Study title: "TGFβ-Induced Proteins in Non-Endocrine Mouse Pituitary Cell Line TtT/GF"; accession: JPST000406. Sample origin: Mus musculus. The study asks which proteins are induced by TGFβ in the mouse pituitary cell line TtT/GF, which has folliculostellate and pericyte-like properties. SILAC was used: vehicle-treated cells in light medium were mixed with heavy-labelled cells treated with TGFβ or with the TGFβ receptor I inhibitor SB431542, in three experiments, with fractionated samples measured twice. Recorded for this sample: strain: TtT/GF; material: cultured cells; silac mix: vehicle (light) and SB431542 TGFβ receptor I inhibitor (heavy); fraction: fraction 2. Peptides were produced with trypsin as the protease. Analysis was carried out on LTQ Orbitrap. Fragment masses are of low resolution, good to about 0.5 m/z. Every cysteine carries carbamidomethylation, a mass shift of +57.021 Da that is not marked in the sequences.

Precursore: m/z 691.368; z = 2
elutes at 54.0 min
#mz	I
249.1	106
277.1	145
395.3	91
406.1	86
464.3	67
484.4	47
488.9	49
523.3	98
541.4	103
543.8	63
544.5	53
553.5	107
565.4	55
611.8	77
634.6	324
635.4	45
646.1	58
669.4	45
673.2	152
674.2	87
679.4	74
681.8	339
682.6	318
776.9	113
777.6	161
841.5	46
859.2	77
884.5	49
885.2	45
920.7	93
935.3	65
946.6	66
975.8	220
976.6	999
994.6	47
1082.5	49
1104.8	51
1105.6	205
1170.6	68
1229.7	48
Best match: LYEPDQLQELK(+6.02)
Estimated confidence: 99%
Modified residues: a heavy SILAC label on K11
Molecular formula: C56[13C]6H98N14O21
Calculated mass: 1380.7232 Da
Matched intensity: 53%
Bond coverage: 6 of 10
Assignments: 249.1 = a2, 277.1 = b2, 395.3 = y3, 406.1 = b3, 488.9 = y8^2+, 523.3 = y4, 553.5 = y9^2+, 634.6 = y10^2+, 682.6 = prec-H2O^2+, 841.5 = b7-H2O, 976.6 = y8, 1105.6 = y9, 1229.7 = b10